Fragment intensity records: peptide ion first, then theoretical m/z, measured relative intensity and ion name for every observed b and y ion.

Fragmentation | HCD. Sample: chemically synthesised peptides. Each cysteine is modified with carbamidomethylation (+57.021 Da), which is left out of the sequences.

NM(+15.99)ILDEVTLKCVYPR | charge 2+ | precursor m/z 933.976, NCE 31
- 175.119:0.06 (y1)
- 262.086:1.00 (b2)
- 272.172:0.20 (y2)
- 375.170:0.47 (b3)
- 435.235:0.15 (y3)
- 488.254:0.10 (b4)
- 534.303:0.06 (y4)
- 603.281:0.10 (b5)
- 632.840:0.05 (y10++)
- 690.353:0.05 (y11++)
- 694.334:0.36 (y5)
- 732.323:0.09 (b6)
- 746.895:0.17 (y12++)
- 803.437:0.24 (y13++)
- 822.429:0.31 (y6)
- 831.392:0.04 (b7)
- 876.955:0.05 (y14++)
- 932.439:0.03 (b8)
- 935.513:0.21 (y7)
- 1036.561:0.59 (y8)
- 1045.523:0.02 (b9)
- 1135.629:0.32 (y9)
- 1264.672:0.31 (y10)
- 1379.699:0.64 (y11)
- 1432.717:0.03 (b12)
- 1492.783:0.50 (y12)
- 1605.867:0.20 (y13)

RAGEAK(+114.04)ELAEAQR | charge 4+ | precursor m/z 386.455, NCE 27
- 175.119:0.25 (y1)
- 187.611:0.05 (y3++)
- 228.146:0.07 (b2)
- 285.167:0.16 (b3)
- 286.147:0.17 (b7+++)
- 303.178:0.25 (y2)
- 364.196:0.15 (b6++)
- 374.215:0.79 (y3)
- 377.204:0.03 (y9+++)
- 414.210:0.37 (b4)
- 428.717:0.23 (b7++)
- 485.247:0.80 (b5)
- 503.257:1.00 (y4)
- 520.778:0.06 (b9++)
- 529.783:0.07 (y8++)
- 574.294:0.40 (y5)
- 687.378:0.11 (y6)
- 727.385:0.17 (b6)
- 816.421:0.09 (y7)
- 856.427:0.12 (b7)

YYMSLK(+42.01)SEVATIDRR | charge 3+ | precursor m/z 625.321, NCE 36
- 166.114:0.02 (y2++)
- 175.119:0.50 (y1)
- 327.134:0.18 (b2)
- 331.220:0.34 (y2)
- 415.746:0.03 (y7++)
- 480.267:0.02 (y8++)
- 523.783:0.13 (y9++)
- 608.836:0.24 (y10++)
- 665.378:0.18 (y11++)
- 708.894:0.67 (y12++)
- 731.416:0.02 (y6)
- 774.414:1.00 (y13++)
- 830.484:0.03 (y7)
- 855.946:0.34 (y14++)
- 1046.559:0.05 (y9)

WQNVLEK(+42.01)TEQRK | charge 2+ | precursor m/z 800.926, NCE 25
- 147.113:0.07 (y1)
- 315.145:0.53 (b2)
- 429.188:0.35 (b3)
- 431.272:0.25 (y3)
- 528.257:0.31 (b4)
- 560.315:0.07 (y4)
- 641.341:0.07 (b5)
- 643.857:0.52 (y10++)
- 661.363:0.12 (y5)
- 707.886:0.40 (y11++)
- 727.873:0.13 (b11++)
- 831.468:0.28 (y6)
- 960.511:0.45 (y7)
- 1073.595:1.00 (y8)
- 1172.663:0.30 (y9)
- 1286.706:0.78 (y10)

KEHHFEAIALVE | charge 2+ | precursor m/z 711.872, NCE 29
- 148.060:0.10 (y1)
- 247.129:0.27 (y2)
- 360.213:0.02 (y3)
- 395.204:0.02 (b3)
- 404.690:0.01 (b6++)
- 431.250:0.02 (y4)
- 440.209:0.10 (b7++)
- 496.751:0.25 (b8++)
- 532.263:1.00 (b4)
- 588.812:0.60 (b10++)
- 638.346:0.17 (b11++)
- 679.331:0.02 (b5)
- 808.374:0.03 (b6)
- 879.411:0.06 (b7)
- 992.495:0.08 (b8)
- 1063.532:0.18 (b9)
- 1176.616:0.16 (b10)

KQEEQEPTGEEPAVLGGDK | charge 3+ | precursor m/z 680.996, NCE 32
- 147.113:0.03 (y1)
- 257.161:0.03 (b2)
- 262.140:0.02 (y2)
- 319.161:0.04 (y3)
- 376.183:0.25 (y4)
- 378.716:0.37 (y8++)
- 386.203:0.05 (b3)
- 386.677:0.02 (b6++)
- 435.204:0.02 (b7++)
- 485.727:0.01 (b8++)
- 489.267:0.32 (y5)
- 515.246:0.07 (b4)
- 578.759:0.03 (b10++)
- 588.335:0.17 (y6)
- 635.320:0.14 (y13++)
- 643.305:0.11 (b5)
- 659.372:0.15 (y7)
- 727.326:0.01 (b13++)
- 756.425:1.00 (y8)
- 772.347:0.45 (b6)
- 869.400:0.02 (b7)
- 885.468:0.14 (y9)
- 970.448:0.08 (b8)
- 1014.510:0.06 (y10)
- 1027.469:0.06 (b9)
- 1071.532:0.17 (y11)
- 1156.512:0.09 (b10)
- 1172.579:0.06 (y12)
- 1269.632:0.04 (y13)
- 1285.554:0.08 (b11)

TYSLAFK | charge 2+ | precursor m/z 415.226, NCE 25
- 147.113:0.04 (y1)
- 265.118:0.17 (b2)
- 294.181:0.08 (y2)
- 352.150:0.02 (b3)
- 364.703:0.03 (y6++)
- 365.218:0.08 (y3)
- 478.302:0.05 (y4)
- 565.334:1.00 (y5)
- 728.398:0.15 (y6)

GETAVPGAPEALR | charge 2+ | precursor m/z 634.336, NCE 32
- 175.119:0.02 (y1)
- 187.071:0.04 (b2)
- 288.119:0.08 (b3)
- 359.156:0.14 (b4)
- 359.240:0.02 (y3)
- 405.727:0.08 (y8++)
- 458.225:0.06 (b5)
- 585.336:0.04 (y5)
- 605.825:0.01 (y12++)
- 713.394:0.04 (y7)
- 810.447:1.00 (y8)
- 909.515:0.04 (y9)
- 980.552:0.01 (y10)

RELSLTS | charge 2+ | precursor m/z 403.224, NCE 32
- 106.050:0.42 (y1)
- 207.098:0.30 (y2)
- 286.151:0.07 (b2)
- 350.703:0.13 (b6++)
- 399.235:0.11 (b3)
- 486.267:0.97 (b4)
- 599.351:1.00 (b5)
- 700.399:0.19 (b6)